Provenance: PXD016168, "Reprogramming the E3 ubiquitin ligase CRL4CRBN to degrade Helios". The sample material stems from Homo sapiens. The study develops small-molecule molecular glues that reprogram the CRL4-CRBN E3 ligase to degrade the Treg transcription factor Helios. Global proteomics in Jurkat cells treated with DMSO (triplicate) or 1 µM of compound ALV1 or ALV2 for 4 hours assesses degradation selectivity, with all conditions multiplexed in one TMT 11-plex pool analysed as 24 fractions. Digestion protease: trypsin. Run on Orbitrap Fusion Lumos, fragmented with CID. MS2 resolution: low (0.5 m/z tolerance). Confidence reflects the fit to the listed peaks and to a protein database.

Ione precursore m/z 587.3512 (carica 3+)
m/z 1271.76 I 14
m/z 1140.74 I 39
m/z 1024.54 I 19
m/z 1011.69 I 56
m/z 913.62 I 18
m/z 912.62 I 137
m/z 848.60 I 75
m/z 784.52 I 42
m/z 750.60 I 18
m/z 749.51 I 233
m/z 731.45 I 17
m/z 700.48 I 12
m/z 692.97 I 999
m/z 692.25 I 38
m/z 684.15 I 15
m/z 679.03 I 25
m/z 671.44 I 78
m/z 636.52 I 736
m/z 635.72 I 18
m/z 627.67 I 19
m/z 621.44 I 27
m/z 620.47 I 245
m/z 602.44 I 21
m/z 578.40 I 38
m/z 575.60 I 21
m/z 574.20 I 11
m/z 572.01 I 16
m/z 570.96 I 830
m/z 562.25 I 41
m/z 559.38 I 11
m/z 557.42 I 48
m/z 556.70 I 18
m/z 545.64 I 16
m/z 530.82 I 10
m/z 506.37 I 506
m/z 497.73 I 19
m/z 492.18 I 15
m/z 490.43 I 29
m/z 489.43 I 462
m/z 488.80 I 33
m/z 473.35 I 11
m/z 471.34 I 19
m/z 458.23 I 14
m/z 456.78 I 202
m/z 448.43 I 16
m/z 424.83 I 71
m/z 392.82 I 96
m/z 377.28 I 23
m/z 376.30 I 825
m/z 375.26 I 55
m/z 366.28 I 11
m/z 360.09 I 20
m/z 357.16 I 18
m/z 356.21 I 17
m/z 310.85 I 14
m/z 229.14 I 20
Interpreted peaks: 376.30 (y1); 489.43 (y2); 620.47 (y3); 749.51 (y4); 375.26 (y4^2); 848.60 (y5); 424.83 (y5^2); 488.80 (y6^2); 557.42 (b3); 671.44 (b4); 784.52 (b5); 392.82 (b5^2); 912.62 (b6); 456.78 (b6^2); 1011.69 (b7); 506.37 (b7^2); 1140.74 (b8); 570.96 (b8^2); 1271.76 (b9); 636.52 (b9^2); 692.97 (b10^2); 377.28 (y1 13C); 490.43 (y2 13C); 621.44 (y3 13C); 750.60 (y4 13C); 913.62 (b6 13C)
ID: (+229.16)-DIVNLQVEMIK(+229.16)
Probability: 0.99
Modified residues: a TMT 6/10/11-plex tag on the N-terminus and a TMT 6/10/11-plex tag on K11 | Formula: C73[13C]8H140N16[15N]2O22S | Calculated mass: 1759.0319 Da | Share of listed intensity explained: 91% | Bond coverage: 8 of 10 | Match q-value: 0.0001 | Protein: Protein NEDD1 (NEDD1, Q8NHV4) | Location: 610-620 | Organism: Homo sapiens | Observed mass: 1759.032 Da